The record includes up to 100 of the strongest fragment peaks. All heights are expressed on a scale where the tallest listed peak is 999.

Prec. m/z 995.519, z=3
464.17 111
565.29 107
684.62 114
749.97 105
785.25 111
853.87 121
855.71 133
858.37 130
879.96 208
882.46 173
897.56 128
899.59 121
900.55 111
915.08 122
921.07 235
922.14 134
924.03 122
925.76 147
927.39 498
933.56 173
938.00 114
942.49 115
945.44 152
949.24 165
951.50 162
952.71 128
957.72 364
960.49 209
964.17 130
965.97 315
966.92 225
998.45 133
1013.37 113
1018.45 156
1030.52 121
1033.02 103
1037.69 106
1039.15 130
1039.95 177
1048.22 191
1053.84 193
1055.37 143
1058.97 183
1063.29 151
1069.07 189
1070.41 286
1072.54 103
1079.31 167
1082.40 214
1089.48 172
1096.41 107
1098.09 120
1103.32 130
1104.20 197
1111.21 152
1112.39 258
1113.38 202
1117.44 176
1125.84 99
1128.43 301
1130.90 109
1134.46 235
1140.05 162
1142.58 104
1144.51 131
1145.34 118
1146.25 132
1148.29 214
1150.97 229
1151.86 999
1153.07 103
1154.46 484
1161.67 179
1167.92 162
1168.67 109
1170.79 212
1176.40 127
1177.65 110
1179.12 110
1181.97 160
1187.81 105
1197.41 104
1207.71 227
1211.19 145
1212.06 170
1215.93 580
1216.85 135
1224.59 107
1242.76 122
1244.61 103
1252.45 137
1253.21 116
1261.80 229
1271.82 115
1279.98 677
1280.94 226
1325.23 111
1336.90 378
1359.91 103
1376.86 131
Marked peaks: 464.17 = y4 | 565.29 = y5 +T | 899.59 = y16(2+) | 1215.93 = y21(2+) | 1279.98 = y22(2+) +K | 960.49 = b8 | 1187.81 = b10 +NL | 1053.84 = b18(2+) | 1154.46 = b20(2+) +SN | 1325.23 = b23(2+) +ITK | 942.49 = b8-H2O
ID: DVVIKEYLNLSEGYRNVISNITKEMG
ID confidence: fairly confident, 90%
Other contenders: none found
PTMs: none
Molecular formula: C131H214N34O43S
Calculated monoisotopic mass: 2983.5325 Da
Matched intensity: 15%
Bonds covered: 9 of 25
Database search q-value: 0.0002
Protein's organism: Schizosaccharomyces pombe
Order taken from the database: D1-I4, E6-L8, N9-L10, S11-I18, S19-N20, E24-G26

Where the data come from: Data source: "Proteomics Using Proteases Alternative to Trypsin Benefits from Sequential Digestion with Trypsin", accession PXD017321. Material from Schizosaccharomyces pombe OY26 was analysed. Sample conditions: strain: oy26; material: whole cell lysate; extract: in-gel digest with AspN. Protease used: Asp-N. Fragmentation: CID; instrument: LTQ Orbitrap Elite. The fragment scans are low resolution (about ±0.5 m/z).